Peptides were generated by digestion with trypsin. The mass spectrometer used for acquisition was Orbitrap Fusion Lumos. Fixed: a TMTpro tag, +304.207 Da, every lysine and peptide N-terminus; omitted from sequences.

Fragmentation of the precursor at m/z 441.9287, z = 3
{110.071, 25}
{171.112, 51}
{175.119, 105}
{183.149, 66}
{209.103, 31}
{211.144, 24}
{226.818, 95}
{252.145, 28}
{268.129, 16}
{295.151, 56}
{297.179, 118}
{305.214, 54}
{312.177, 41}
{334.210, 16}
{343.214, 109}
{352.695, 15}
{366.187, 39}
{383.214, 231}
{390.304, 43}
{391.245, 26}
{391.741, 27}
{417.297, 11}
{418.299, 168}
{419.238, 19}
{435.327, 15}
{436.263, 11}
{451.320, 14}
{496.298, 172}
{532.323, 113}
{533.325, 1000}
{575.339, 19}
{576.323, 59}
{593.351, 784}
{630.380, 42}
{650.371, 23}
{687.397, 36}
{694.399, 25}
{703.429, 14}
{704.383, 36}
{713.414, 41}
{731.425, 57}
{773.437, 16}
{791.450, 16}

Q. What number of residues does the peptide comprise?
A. Number of residues: 9.

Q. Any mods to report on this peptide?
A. No modification to report.

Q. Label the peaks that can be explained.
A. 175.119 [y1+ +R], 312.177 [y2+ +H], 383.214 [y3+ +A], 496.298 [y4+ +I], 593.351 [y5+ +P], 297.179 [y5++], 694.399 [y6+ +T], 791.450 [y7+ +P], 418.299 [b1+ +L], 533.325 [b2+ +D], 630.380 [b3+ +P], 731.425 [b4+ +T], 295.151 [y2-NH3+], 366.187 [y3-NH3+], 576.323 [y5-NH3+], 773.437 [y7-H2O+], 713.414 [b4-H2O+], 390.304 [a1+], 703.429 [a4+], 183.149 [int PI-CO], 209.103 [int AH], 211.144 [int PI], 419.238 [int PIAH], 110.071 [Imm-H], 305.214 [tag ion]

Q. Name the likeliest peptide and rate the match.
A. LDPTPIAHR
How sure: 99%

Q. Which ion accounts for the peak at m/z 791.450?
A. That's y7+ at m/z 791.450, in other words the last 7 residues (PTPIAHR), charge 1+.

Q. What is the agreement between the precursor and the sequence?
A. With a calculated m/z of 441.9283, the error comes to +0.9 ppm.

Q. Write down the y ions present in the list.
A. y1, y2, y3, y4, y5, y6 and y7.

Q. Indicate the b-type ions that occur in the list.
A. b1, b2, b3 and b4.